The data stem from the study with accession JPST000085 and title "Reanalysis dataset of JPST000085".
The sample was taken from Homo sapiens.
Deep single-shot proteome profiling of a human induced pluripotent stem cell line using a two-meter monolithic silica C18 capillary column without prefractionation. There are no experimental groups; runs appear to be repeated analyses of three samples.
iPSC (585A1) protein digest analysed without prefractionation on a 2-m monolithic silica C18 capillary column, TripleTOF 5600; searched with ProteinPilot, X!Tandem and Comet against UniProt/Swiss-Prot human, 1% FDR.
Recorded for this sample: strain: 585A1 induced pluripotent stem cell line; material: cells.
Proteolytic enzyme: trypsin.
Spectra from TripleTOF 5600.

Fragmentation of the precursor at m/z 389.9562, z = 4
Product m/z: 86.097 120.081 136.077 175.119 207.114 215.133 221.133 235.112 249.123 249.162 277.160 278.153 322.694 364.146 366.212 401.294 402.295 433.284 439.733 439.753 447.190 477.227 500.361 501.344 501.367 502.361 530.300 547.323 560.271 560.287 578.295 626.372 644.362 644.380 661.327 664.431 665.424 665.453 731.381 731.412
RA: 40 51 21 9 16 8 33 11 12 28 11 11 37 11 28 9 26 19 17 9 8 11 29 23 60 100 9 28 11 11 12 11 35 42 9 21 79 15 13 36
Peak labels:
  120.081 Imm-F
  644.380 y6
  86.097 Imm-L/I
  322.694 y6^2+
  731.412 y7
  366.212 y7^2+
  547.323 y5
  433.284 y4
  439.733 y8^2+
  578.295 b5
  477.227 b4
  626.372 y6-H2O
  560.271 b5-H2O
  530.300 y5-NH3
  661.327 b6-H2O
Best match: LTFDTTFSPNTGKK
Confidence: good
Modified residues: none | Theoretical neutral mass: 1555.7882 Da | Bonds covered: 7 of 13 | From protein: Non-selective voltage-gated ion channel VDAC2 (VDAC2, P45880) | Position in protein: 108-121 | Taxon: Homo sapiens | Precursor neutral mass: 1555.796 Da